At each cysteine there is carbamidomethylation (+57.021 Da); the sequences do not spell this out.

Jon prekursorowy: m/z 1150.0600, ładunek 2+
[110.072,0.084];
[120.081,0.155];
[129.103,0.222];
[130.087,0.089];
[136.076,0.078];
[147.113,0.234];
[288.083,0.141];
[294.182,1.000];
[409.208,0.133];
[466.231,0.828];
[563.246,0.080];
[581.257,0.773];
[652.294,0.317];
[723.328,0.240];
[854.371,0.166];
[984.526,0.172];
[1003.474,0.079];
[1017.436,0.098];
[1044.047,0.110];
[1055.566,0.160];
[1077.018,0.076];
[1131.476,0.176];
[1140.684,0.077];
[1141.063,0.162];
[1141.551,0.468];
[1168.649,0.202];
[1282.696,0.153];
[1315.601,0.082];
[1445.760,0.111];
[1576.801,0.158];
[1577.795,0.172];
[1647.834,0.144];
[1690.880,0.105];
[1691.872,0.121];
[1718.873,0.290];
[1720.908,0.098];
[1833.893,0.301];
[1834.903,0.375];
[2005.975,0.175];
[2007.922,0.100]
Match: FPNRLNLEAINYMAADGDFK
Estimated probability: 0.99
Chemical formula: C103H155N27O31S | Calculated mass: 2298.1103 Da | Mass error: -2.1 ppm | Bond coverage: 12 of 19 | Neutral mass: 2298.105 Da
Peak labels: 147.113 is y1 +K; 294.182 is y2 +F; 409.208 is y3 +D; 466.231 is y4 +G; 581.257 is y5 +D; 652.294 is y6 +A; 723.328 is y7 +A; 854.371 is y8 +M; 1017.436 is y9 +Y; 1131.476 is y10 +N; 1315.601 is y12 +AI; 984.526 is b8; 1055.566 is b9 +A; 1168.649 is b10 +I; 1282.696 is b11 +N; 1445.760 is b12 +Y; 1576.801 is b13 +M; 1647.834 is b14 +A; 1718.873 is b15 +A; 1833.893 is b16 +D; 1003.474 is b18²⁺ +GD; 1077.018 is b19²⁺ +F; 129.103 is y1-H2O; 130.087 is y1-NH3; 563.246 is y5-H2O; 1690.880 is a15; 1141.063 is parent-H2O²⁺; 1141.551 is parent-NH3²⁺; 288.083 is internal DGD; 120.081 is F immonium; 136.076 is Y immonium; 1577.795 is b13 iso1; 1691.872 is a15 iso1; 1834.903 is b16 iso1

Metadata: The origin of the sample is Homo sapiens. Conditions of this sample: material: cells; extract: HLA class I bound peptides (immunoprecipitation); fraction: SCX fraction 3. Note that fragmentation was by HCD.